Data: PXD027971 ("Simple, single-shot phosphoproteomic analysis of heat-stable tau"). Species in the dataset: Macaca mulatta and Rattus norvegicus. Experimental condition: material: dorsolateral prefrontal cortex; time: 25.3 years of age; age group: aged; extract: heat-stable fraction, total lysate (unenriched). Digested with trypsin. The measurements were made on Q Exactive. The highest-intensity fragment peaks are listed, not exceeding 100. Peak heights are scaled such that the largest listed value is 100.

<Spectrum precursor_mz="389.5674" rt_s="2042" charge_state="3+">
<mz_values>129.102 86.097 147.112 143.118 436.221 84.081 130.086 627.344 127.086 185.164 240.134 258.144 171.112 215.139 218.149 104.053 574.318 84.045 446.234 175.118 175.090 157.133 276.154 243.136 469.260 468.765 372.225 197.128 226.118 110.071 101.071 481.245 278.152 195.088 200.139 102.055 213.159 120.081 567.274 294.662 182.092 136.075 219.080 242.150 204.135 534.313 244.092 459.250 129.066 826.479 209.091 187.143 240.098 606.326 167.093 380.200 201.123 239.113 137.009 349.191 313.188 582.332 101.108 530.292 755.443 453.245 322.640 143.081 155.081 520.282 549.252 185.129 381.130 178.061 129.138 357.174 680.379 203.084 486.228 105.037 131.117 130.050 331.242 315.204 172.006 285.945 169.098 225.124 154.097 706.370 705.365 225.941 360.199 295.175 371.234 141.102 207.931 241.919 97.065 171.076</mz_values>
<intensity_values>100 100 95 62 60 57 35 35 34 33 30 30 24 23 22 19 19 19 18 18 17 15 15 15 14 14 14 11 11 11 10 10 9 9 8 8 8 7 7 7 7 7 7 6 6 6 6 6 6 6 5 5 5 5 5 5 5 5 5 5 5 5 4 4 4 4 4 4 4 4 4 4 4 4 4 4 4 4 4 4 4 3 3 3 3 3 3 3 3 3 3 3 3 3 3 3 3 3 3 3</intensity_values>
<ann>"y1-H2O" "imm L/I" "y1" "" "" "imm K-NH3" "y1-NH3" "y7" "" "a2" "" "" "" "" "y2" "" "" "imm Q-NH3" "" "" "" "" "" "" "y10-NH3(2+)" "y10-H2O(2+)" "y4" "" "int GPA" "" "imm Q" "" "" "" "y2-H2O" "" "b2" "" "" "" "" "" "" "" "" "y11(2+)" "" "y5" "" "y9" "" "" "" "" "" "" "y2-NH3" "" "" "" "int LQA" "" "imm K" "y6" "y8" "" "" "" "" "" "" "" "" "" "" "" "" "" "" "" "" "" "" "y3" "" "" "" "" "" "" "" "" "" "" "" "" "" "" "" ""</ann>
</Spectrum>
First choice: VLQAKPASGPAK
Match confidence: 99%
Mods: none
Monoisotopic mass: 1165.6819 Da
Mass error: -1.3 ppm
Bond coverage: 11 of 11
Observed mass: 1165.680 Da
Residues whose order the peaks leave open: none